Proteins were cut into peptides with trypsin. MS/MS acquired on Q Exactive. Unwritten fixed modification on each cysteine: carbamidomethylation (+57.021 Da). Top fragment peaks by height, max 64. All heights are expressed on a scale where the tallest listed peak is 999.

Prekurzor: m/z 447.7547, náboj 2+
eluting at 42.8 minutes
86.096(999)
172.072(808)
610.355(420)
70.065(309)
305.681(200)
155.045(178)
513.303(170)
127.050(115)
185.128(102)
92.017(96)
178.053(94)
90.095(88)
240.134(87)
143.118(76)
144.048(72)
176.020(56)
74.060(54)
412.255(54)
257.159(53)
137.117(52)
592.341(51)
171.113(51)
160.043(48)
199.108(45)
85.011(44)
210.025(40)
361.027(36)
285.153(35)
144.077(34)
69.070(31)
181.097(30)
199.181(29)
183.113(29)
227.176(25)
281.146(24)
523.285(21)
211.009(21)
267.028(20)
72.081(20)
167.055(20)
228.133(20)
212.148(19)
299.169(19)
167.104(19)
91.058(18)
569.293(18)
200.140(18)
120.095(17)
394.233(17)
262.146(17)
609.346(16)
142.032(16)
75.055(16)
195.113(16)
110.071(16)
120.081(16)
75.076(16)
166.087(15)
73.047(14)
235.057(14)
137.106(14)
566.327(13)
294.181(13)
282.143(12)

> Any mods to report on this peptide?
Yes. To report: a heavy SILAC label on R8.

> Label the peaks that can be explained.
y1 +R[+10.0083]	185.128
y2 +N	299.169
y3 +L	412.255
y4 +T	513.303
y5 +P	610.355
y5^2	305.681
b2 +GN	172.072
b3 +I	285.153
y2-NH3	282.143
y5-H2O	592.341
b2-NH3	155.045
a2	144.077
internal-PT-CO	171.113
internal-PT-H2O	181.097
internal-PT	199.108
internal-NI-CO	200.140
internal-NI	228.133
immonium P	70.065
immonium T	74.060
immonium L/I	86.096

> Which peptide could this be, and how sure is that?
GNIPTLNR[+10.0083] (99%)

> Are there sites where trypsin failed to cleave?
No.

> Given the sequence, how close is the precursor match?
The calculated m/z equals 447.7552; accordingly, the error equals -1.1 ppm.

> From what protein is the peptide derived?
Acetyl-CoA carboxylase 1 (ACACA, Q13085), residues 1192 to 1199.